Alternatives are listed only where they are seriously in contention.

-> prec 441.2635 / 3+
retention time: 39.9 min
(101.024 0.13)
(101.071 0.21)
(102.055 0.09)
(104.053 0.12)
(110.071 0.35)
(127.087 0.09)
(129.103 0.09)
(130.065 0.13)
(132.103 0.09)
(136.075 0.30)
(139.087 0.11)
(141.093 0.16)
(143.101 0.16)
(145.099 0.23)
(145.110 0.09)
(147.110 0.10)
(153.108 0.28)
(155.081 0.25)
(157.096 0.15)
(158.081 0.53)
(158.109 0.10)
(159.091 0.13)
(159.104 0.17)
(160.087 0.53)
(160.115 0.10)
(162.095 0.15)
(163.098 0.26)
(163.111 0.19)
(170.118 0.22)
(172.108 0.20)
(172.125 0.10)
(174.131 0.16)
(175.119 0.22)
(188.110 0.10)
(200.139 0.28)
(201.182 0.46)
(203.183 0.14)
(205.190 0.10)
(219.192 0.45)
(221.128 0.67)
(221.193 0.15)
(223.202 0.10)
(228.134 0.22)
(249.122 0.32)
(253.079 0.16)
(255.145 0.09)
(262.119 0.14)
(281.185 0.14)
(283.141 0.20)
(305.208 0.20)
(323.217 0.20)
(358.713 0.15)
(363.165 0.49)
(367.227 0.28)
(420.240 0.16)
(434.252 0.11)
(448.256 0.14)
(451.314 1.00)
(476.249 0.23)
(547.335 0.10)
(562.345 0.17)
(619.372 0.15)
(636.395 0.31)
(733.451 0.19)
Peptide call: TFNLLPGQK[iTRAQ8plex], 99%
Molecular formula: C54[13C]7H100N15[15N]O16 | Precursor error: -1.6 ppm | Share of listed intensity explained: 33% | Cleavages seen: 6 of 8 | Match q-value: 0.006 | Source protein: Talin-1 (C7M84_017128, A0A423SL60) | Position in protein: 916-924 | Observed mass: 1320.769 Da | Residues whose order the peaks leave open: T1-F2, G7-Q8
Matched peaks: [(101.071, "Imm-Q"), (221.128, "a2"), (249.122, "b2"), (283.141, "int PGQ"), (358.713, "y4-NH3(2+)"), (363.165, "b3"), (367.227, "y4(2+)"), (448.256, "a4"), (451.314, "y1"), (476.249, "b4"), (562.345, "y2-NH3"), (619.372, "y3-NH3"), (636.395, "y3"), (733.451, "y4")]

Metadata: Organism: Penaeus vannamei. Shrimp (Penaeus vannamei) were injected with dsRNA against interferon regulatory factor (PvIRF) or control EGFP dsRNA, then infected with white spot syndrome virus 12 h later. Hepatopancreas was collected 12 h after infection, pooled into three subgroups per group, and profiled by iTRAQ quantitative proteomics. Digest: trypsin. Acquired on Q Exactive HF.